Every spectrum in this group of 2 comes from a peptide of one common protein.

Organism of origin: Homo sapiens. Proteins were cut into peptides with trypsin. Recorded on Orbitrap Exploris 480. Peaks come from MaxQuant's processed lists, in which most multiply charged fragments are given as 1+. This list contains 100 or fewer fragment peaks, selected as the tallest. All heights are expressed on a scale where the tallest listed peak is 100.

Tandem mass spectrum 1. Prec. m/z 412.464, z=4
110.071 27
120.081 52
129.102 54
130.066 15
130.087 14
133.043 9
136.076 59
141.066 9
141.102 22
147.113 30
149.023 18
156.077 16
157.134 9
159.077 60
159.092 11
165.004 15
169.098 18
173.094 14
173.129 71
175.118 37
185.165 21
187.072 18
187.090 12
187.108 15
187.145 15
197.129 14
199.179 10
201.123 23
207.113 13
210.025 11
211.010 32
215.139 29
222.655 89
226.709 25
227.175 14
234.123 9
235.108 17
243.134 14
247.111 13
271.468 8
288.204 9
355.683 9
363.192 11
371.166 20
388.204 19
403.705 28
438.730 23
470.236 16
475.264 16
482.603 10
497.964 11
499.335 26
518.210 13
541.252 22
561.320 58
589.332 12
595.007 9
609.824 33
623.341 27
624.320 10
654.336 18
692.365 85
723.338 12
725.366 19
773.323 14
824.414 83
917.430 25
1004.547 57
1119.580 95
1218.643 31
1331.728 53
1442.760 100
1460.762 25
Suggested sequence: DAELVDKSETDLRR - very strong, 99%
Assignments:
y12-H2O: 1442.76
y9: 1119.58
y3++: 222.66
a2: 159.08
y8: 1004.55
y11: 1331.73
y1: 175.12
y10++: 609.82
y10: 1218.64
y12: 1460.76
y7++: 438.73
b2: 187.07

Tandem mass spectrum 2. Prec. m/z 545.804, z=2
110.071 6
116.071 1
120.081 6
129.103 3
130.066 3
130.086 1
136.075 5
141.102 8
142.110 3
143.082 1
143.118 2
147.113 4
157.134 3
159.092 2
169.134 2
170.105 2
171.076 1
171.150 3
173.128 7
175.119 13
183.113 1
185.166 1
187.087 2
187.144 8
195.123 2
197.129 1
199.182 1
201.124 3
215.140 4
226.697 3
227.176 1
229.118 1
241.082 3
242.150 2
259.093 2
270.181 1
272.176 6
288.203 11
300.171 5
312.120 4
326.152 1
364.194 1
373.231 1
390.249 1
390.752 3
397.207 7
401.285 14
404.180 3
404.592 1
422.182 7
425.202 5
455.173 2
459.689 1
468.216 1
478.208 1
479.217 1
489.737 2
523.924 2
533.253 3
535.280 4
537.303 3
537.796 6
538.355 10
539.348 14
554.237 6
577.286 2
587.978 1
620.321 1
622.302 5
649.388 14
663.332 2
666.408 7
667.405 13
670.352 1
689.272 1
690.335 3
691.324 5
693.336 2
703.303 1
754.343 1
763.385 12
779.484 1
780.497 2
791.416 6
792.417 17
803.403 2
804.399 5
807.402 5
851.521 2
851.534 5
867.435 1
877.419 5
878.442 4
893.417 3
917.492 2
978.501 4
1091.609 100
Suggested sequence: [-17.0265]-QEALQHLIR - very strong, 99%
Assignments:
y5-NH3: 649.39
y3: 401.29
y1: 175.12
y2: 288.20
y4: 538.36
a4: 397.21
y5: 666.41
H immonium: 110.07
b4: 425.20
b3: 312.12
b2: 241.08
b7: 803.40
y6++: 390.25
y6: 779.48

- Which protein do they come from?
  Chromodomain-helicase-DNA-binding protein 1 (CHD1, O14646).